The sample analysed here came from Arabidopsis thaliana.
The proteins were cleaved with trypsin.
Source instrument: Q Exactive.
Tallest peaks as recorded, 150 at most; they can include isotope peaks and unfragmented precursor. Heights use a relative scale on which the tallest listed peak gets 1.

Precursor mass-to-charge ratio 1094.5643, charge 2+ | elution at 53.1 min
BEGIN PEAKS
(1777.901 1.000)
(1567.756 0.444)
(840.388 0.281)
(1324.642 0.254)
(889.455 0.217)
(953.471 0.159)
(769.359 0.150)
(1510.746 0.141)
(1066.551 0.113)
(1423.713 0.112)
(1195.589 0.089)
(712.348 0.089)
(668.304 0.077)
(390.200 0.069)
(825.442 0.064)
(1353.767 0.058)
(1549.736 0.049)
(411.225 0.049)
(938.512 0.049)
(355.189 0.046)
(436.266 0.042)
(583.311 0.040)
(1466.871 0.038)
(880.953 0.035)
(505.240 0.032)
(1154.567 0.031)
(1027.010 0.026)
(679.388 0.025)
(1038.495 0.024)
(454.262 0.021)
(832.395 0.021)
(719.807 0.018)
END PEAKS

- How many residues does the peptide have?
  A total of 20 residues.

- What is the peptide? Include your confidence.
  [Gln->pyro-Glu]-QSLVPLGSVEELLATYDSQR
P(correct): 99%

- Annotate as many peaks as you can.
  b4 at 411.23 | y4 at 505.24 | int. PLGSVE at 583.31 | y5 at 668.30 | y6 at 769.36 | y7 at 840.39 | y16-NH3 2+ at 880.95 | y16 2+ at 889.46 | y8 at 953.47 | y9 at 1066.55 | y10 at 1195.59 | y11 at 1324.64 | y12 at 1423.71 | y13 at 1510.75 | y14-H2O at 1549.74 | y14 at 1567.76 | y16 at 1777.90

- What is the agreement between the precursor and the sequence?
  We calculate m/z 1094.5602, so the error is +3.7 ppm.

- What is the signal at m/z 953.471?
  That's y8 at m/z 953.471, in other words the last 8 residues (LATYDSQR), charge 1+.

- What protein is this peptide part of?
  Ferrochelatase-2, chloroplastic (FC2, O04921), residues 439 to 458; the same sequence is also encoded elsewhere (other genes: 1).

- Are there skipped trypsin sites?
  No.